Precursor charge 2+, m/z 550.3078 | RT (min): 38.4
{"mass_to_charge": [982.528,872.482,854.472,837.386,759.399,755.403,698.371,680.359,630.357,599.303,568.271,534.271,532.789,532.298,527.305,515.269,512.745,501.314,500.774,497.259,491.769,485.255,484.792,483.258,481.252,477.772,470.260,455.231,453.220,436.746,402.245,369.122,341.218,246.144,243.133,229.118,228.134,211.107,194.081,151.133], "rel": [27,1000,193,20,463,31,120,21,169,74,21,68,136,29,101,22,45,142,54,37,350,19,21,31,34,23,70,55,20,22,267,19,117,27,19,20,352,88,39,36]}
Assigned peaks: 246.144 is y2; 402.245 is y3; 501.314 is y4; 630.357 is y5; 759.399 is y6; 872.482 is y7; 436.746 is y7++; 500.774 is y8++; 228.134 is b2; 341.218 is b3; 470.260 is b4; 599.303 is b5; 698.371 is b6; 854.472 is b7; 982.528 is b8; 491.769 is b8++; 229.118 is y2-NH3; 211.107 is b2-NH3; 680.359 is b6-H2O; 483.258 is b8-NH3++; 243.133 is int(IE)
Best match: VQIEEVRQV
ID confidence: 0.99
PTMs: none | Chemical formula: C47H82N14O16 | Calculated monoisotopic mass: 1098.6033 Da | Precursor mass error: -2.1 ppm | Protein: Interleukin enhancer-binding factor 2 (ILF2, Q12905) | Location: 97-105 | Organism: Homo sapiens

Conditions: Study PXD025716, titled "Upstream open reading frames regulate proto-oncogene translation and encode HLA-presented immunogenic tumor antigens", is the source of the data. The sample was obtained from Homo sapiens. The sample: material: CD34-enriched hematopoietic progenitor cells from mobilized blood; clinical group: benign (no hematological malignancy); extract: HLA class I peptides (W6/32 immunoaffinity); method: nano-LC-MS/MS, Orbitrap Fusion Lumos, CID, positive. No protease was added before measurement. The fragmentation method was CID.